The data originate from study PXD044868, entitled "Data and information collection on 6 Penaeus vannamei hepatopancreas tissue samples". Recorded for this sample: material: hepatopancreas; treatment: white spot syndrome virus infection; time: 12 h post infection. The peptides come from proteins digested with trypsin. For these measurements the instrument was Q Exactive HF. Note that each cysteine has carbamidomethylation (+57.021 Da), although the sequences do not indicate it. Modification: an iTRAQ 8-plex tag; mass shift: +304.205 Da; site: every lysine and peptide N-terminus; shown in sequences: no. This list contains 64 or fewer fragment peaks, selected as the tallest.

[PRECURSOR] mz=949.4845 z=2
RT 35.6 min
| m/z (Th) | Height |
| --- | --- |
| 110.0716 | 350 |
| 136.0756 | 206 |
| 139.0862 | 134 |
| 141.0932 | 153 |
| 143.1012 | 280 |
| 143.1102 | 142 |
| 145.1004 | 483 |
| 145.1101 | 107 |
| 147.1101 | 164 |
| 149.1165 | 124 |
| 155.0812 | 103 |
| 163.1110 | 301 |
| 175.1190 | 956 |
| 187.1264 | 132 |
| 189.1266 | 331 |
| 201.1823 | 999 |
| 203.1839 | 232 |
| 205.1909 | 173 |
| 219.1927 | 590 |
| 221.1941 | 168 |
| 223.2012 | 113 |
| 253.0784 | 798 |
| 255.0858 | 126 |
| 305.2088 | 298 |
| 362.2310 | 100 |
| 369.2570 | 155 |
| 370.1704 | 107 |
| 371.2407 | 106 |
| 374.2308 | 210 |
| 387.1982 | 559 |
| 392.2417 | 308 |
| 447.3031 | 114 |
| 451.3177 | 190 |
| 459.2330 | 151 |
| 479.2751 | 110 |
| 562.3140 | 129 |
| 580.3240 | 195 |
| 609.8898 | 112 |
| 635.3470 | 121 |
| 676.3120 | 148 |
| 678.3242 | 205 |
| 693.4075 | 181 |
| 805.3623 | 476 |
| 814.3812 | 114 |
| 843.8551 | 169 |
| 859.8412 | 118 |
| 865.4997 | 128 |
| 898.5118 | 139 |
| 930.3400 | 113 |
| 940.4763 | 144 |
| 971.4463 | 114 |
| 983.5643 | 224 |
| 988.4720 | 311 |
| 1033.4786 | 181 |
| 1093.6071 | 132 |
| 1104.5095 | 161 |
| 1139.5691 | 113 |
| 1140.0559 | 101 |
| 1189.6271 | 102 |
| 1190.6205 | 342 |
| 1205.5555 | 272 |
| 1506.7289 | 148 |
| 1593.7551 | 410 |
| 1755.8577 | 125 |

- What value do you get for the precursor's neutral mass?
  1896.954 Da. Working: subtract the proton mass 1.00728 from the m/z, then multiply by 2.

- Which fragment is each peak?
  y1+: 175.1190
b1+: 392.2417
b2+: 479.2751
b3-H2O+: 562.3140
b3+: 580.3240
y6+: 676.3120
b4+: 693.4075
y7+: 805.3623
b6+: 865.4997
precursor-H2O++: 940.4763
y9+: 1033.4786
b8+: 1093.6071
y10+: 1104.5095
y11+: 1205.5555
y14+: 1506.7289

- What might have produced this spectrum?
  SSTITALDEQAAACR, confident

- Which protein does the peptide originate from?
  Spectrin alpha chain (C7M84_018870, A0A3R7LUE4), residues 947 to 961.

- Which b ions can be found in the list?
  b1, b2, b3, b4, b6 and b8.